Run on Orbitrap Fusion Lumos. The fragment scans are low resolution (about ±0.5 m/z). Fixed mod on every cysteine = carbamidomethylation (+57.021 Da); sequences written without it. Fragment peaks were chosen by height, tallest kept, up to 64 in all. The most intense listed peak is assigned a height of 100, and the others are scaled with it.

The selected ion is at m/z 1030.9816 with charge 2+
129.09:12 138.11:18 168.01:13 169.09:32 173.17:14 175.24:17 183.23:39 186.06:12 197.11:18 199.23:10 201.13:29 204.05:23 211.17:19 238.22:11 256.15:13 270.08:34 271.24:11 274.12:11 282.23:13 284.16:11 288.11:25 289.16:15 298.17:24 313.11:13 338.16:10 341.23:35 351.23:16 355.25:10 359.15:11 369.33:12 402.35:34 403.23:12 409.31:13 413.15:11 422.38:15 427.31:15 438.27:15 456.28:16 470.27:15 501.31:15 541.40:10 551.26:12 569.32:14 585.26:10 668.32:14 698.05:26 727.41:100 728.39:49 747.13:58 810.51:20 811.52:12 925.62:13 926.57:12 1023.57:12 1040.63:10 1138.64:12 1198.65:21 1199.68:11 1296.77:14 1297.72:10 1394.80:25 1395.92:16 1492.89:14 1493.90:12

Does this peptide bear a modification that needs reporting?
Yes. On the peptide: phosphorylation on T13.

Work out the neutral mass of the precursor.
2059.949 Da, which is the difference m/z − 1.00728 multiplied by 2.

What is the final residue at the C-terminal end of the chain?
Arginine, written R.

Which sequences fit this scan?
{"AESAPLPVSADDT(ph)PEVLNR": 0.99}

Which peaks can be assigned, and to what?
y1 at 175.24; y2 at 289.16; y3 at 402.35; y4 at 501.31; y6 at 727.41; y8 at 1023.57; y9 at 1138.64; y13^2 at 747.13; b2 at 201.13; b3 at 288.11; b4 at 359.15; b5 at 456.28; b6 at 569.32; y7-H3PO4 at 810.51; y8-H3PO4 at 925.62; y9-H3PO4 at 1040.63; y11-H3PO4 at 1198.65; y13-H3PO4 at 1394.80; y13-H3PO4^2 at 698.05; b2-H2O at 183.23; b3-H2O at 270.08; b4-H2O at 341.23; b5-H2O at 438.27; b6-H2O at 551.26; a2 at 173.17; a6 at 541.40; y3 13C at 403.23; y6 13C at 728.39; y7-H3PO4 13C at 811.52; y11-H3PO4 13C at 1199.68; y13-H3PO4 13C at 1395.92

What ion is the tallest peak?
That peak, m/z 727.41, is y6: the last 6 residues (PEVLNR), charge 1+.

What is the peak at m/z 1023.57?
Peak m/z 1023.57 -> y8: the last 8 residues (DTPEVLNR), charge 1+.

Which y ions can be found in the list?
y1, y2, y3, y4, y6, y8, y9 and y13.